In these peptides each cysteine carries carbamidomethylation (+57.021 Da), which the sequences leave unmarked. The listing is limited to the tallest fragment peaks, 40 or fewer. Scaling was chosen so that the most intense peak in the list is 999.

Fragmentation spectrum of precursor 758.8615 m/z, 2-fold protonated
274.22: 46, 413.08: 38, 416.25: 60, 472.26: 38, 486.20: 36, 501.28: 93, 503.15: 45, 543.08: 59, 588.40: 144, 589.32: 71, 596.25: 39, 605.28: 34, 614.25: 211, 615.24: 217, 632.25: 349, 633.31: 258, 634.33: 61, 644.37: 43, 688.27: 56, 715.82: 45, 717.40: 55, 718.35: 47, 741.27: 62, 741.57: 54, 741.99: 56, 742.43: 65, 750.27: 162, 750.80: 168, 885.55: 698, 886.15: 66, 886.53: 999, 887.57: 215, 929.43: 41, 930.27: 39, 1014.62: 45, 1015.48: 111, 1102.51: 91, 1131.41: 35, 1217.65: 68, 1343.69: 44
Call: AASADSEPAESNIVR (confidence 99%)
Mods: none
Molecular formula: C61H101N19O26
Calculated monoisotopic mass: 1515.7165 Da
Intensity explained: 48%
Cleavages seen: 8 of 14
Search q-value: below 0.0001
Source protein: Myosin motor domain-containing protein (AB1Y20_021352, A0AB34JKD2)
Order not shown by the fragments: A1-S3, A4-D5, P8-A9, N12-I13, V14-R15
Marked peaks: 274.22 = y2 | 501.28 = y4 | 588.40 = y5 | 717.40 = y6 | 885.55 = y8 | 1014.62 = y9 | 644.37 = y12^2+ | 416.25 = b5 | 503.15 = b6 | 632.25 = b7 | 929.43 = b10 | 486.20 = b6-17 | 614.25 = b7-18 | 615.24 = b7-17 | 1102.51 = a12 | 750.80 = precursor-17^2+ | 589.32 = y5 isotope

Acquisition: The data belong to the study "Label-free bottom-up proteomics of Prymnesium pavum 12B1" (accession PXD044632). organism=Prymnesium parvum. The sample: strain: 12B1; material: lyophilized cell pellet; extract: tryptic peptides (urea/SDS lysate). Digestion of the proteins employed trypsin. How were the spectra acquired? On Orbitrap Fusion, using CID. Fragment masses are of low resolution, good to about 0.5 m/z.